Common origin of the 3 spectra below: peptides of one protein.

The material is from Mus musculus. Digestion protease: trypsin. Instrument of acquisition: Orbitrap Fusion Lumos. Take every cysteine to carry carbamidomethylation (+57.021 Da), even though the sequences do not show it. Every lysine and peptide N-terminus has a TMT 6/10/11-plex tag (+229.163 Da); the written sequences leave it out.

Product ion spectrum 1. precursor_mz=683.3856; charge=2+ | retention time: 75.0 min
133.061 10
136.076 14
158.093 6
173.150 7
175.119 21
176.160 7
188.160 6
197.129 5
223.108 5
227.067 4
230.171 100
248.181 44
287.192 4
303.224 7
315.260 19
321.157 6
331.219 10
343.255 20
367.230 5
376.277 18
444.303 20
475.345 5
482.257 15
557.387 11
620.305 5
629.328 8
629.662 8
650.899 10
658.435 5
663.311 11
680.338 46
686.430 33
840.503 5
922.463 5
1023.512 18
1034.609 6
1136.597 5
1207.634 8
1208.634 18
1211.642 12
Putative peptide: ITIEPGTSYR
Match confidence: near certain
What each peak is: 136.076 is Imm-Y, 158.093 is y1-NH3, 175.119 is y1, 230.171 is whole tag, 315.260 is a1, 321.157 is y2-NH3, 343.255 is b1, 444.303 is b2, 557.387 is b3, 658.435 is a4, 663.311 is y6-NH3, 680.338 is y6, 686.430 is b4, 840.503 is b6, 922.463 is y8, 1023.512 is y9

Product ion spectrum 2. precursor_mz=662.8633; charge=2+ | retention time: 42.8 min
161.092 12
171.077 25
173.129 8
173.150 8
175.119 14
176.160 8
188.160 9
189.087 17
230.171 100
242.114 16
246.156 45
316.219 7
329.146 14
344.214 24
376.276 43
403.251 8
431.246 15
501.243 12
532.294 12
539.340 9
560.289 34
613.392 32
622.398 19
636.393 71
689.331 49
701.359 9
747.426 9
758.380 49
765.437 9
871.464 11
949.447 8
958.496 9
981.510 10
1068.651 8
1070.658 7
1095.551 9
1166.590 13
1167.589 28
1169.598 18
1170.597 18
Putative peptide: NSEEPYK
Match confidence: near certain
What each peak is: 230.171 is whole tag, 316.219 is a1, 344.214 is b1, 376.276 is y1, 403.251 is a2, 431.246 is b2, 532.294 is a3, 539.340 is y2, 560.289 is b3, 636.393 is y3, 689.331 is b4, 747.426 is y4-H2O, 765.437 is y4, 949.447 is b6, 981.510 is y6

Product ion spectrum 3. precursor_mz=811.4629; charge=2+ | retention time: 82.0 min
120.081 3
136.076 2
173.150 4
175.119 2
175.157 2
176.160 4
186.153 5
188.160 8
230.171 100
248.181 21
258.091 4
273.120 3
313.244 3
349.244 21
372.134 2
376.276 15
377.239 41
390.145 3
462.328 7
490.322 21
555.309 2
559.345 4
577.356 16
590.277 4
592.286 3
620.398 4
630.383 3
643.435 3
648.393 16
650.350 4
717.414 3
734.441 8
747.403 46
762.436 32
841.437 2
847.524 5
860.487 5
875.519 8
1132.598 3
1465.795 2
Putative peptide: FISANLPCNK
Match confidence: near certain
What each peak is: 120.081 is Imm-F, 230.171 is whole tag, 258.091 is internal PC, 273.120 is internal SAN, 349.244 is a1, 372.134 is internal PCN, 376.276 is y1, 377.239 is b1, 462.328 is a2, 490.322 is b2, 559.345 is b3-H2O, 577.356 is b3, 620.398 is a4, 630.383 is b4-H2O, 648.393 is b4, 650.350 is y3, 734.441 is a5, 747.403 is y4, 762.436 is b5, 847.524 is a6, 860.487 is y5, 875.519 is b6, 1132.598 is b8

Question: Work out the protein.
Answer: Receptor-type tyrosine-protein phosphatase delta (Ptprd, Q64487).